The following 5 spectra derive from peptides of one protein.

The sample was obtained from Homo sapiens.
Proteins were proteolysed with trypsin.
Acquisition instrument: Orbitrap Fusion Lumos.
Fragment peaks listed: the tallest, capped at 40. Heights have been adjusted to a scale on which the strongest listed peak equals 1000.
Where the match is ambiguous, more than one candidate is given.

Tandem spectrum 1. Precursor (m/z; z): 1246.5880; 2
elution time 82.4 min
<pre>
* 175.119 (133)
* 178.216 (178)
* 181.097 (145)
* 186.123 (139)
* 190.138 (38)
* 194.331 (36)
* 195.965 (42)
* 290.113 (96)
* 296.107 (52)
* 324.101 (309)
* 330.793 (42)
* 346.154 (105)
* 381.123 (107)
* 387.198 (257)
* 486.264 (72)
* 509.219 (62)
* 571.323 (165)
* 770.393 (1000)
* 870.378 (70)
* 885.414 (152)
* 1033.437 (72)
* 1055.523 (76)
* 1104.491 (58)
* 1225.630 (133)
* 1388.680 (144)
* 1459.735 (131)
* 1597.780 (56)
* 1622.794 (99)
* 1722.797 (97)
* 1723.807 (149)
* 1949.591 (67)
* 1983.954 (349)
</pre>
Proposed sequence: YC[Carbamidomethyl]GKPYTYAYGLGLN[Deamidated]HFVPDR
Confidence: 99%
Next best: nothing close
Explained peaks: 175.119: y1 | 186.123: internal-GK | 296.107: a2 | 324.101: b2 | 346.154: internal-C[Carbamidomethyl]GK | 381.123: b3 | 387.198: y3 | 486.264: y4 | 509.219: b4 | 770.393: y6 | 870.378: b7 | 885.414: y7 | 1033.437: b8 | 1055.523: y9 | 1104.491: b9 | 1225.630: y11 | 1388.680: y12 | 1459.735: y13 | 1622.794: y14 | 1722.797: b15 | 1723.807: b15 isotope | 1983.954: y17

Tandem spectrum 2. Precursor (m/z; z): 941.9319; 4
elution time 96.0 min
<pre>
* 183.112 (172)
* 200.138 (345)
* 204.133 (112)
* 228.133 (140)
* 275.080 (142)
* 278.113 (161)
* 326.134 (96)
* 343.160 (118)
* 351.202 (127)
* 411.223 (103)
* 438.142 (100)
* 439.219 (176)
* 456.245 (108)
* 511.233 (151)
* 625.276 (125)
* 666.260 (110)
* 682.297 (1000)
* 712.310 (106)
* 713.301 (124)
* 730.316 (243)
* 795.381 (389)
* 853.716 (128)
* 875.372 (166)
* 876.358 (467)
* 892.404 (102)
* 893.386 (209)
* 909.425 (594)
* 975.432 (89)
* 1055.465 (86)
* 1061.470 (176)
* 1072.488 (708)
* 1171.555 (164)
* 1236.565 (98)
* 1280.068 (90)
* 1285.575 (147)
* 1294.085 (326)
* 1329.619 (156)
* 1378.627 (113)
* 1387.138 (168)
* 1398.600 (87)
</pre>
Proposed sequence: QVDLC[Carbamidomethyl]NYVSVN[Deamidated]GATAHPHIENDGTVYNIGNC[Carbamidomethyl]FGK
Confidence: 90%
Next best: nothing close
Explained peaks: 200.138: a2 | 204.133: y2 | 228.133: b2 | 275.080: internal-C[Carbamidomethyl]N | 278.113: internal-NY | 326.134: b3-NH3 | 343.160: b3 | 351.202: y3 | 438.142: internal-C[Carbamidomethyl]NY | 439.219: b4-NH3 | 456.245: b4 | 511.233: y4 | 625.276: y5 | 682.297: y6 | 712.310: b6-H2O | 730.316: b6 | 795.381: y7 | 875.372: b7-H2O | 876.358: b7-NH3 | 892.404: y8-NH3 | 893.386: b7 | 909.425: y8 | 1055.465: y9-NH3 | 1061.470: b9-H2O | 1072.488: y9 | 1171.555: y10 | 1236.565: y23 2+ | 1285.575: y24-NH3 2+ | 1294.085: y24 2+ | 1329.619: y12 | 1378.627: y26-NH3 2+ | 1387.138: y26 2+

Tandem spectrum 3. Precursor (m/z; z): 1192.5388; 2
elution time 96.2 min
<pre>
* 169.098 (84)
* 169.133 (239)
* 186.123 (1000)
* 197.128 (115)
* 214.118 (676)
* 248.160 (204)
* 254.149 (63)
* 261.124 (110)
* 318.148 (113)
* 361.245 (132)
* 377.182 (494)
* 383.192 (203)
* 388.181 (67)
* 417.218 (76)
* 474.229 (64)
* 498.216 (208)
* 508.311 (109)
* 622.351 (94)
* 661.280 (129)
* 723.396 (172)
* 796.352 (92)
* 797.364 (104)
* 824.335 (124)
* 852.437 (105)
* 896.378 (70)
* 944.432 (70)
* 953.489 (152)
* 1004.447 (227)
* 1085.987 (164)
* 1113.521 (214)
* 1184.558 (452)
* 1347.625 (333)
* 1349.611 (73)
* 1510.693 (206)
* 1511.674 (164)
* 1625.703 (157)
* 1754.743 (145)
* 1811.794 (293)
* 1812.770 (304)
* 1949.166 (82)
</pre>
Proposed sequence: NVYPVGEDYYAC[Carbamidomethyl]TETNFITK
Confidence: 99%
Next best: nothing close
Explained peaks: 169.133: internal-PV-CO | 186.123: a2 | 197.128: internal-PV | 214.118: b2 | 248.160: y2 | 254.149: internal-PVG | 261.124: internal-YP | 361.245: y3 | 377.182: b3 | 383.192: internal-PVGE | 474.229: b4 | 498.216: internal-PVGED | 508.311: y4 | 622.351: y5 | 661.280: internal-PVGEDY | 723.396: y6 | 852.437: y7 | 953.489: y8 | 1004.447: y17 2+ | 1085.987: y18 2+ | 1113.521: y9 | 1184.558: y10 | 1347.625: y11 | 1510.693: y12 | 1625.703: y13 | 1754.743: y14 | 1811.794: y15

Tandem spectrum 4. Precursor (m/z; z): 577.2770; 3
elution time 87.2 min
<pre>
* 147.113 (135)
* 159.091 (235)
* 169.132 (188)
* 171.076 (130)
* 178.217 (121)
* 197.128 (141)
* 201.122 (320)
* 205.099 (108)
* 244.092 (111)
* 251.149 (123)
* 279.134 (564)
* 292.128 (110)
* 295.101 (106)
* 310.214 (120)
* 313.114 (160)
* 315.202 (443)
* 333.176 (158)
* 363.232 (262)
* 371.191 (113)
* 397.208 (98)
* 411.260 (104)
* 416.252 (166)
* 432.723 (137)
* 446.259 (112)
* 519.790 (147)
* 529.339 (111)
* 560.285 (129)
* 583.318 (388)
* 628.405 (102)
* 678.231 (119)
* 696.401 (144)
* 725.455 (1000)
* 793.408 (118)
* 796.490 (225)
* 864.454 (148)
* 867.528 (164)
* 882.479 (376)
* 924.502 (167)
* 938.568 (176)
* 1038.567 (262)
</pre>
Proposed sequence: ESNETMGVWLHIADK
Confidence: 99%
Next best: nothing close
Explained peaks: 147.113: y1 | 159.091: imm W | 313.114: b3-H2O | 333.176: y3 | 446.259: y4 | 519.790: y9 2+ | 583.318: y5 | 696.401: y6 | 882.479: y7 | 1038.567: y9

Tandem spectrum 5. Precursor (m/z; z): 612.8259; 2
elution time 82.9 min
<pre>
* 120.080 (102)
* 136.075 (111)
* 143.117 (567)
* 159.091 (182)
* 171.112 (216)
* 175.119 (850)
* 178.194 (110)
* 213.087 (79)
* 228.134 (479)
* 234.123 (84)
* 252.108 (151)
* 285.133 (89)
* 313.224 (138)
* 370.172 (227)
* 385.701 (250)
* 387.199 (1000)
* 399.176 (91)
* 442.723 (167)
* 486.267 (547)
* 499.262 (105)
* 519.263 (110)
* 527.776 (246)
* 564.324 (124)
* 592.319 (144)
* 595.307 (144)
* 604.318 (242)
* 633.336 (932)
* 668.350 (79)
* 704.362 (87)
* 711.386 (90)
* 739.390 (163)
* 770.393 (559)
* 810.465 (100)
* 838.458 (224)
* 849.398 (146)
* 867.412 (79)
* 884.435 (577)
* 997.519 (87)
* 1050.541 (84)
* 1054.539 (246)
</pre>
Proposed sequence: GLGLNHFVPDR
Confidence: 99%
Next best: nothing close
Explained peaks: 120.080: imm F | 143.117: a2 | 171.112: b2 | 175.119: y1 | 213.087: internal-PD | 228.134: b3 | 252.108: internal-NH | 285.133: internal-HF | 370.172: y3-NH3 | 385.701: y6 2+ | 387.199: y3 | 399.176: internal-NHF | 442.723: y7 2+ | 486.267: y4 | 499.262: y8 2+ | 519.263: y9-NH3 2+ | 527.776: y9 2+ | 564.324: a6 | 592.319: b6 | 604.318: p-NH3 2+ | 633.336: y5 | 739.390: b7 | 770.393: y6 | 810.465: a8 | 838.458: b8 | 867.412: y7-NH3 | 884.435: y7 | 997.519: y8 | 1050.541: b10 | 1054.539: y9

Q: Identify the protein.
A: Retinoid isomerohydrolase (RPE65, Q16518).

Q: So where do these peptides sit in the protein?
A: NVYPVGEDYYACTETNFITK (135-154), QVDLCNYVSVNGATAHPHIENDGTVYNIGNCFGK (165-198), ESNETMGVWLHIADK (280-294), YCGKPYTYAYGLGLNHFVPDR (426-446), GLGLNHFVPDR (436-446).

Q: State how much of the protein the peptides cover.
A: 90 of 533 residues; coverage 17%.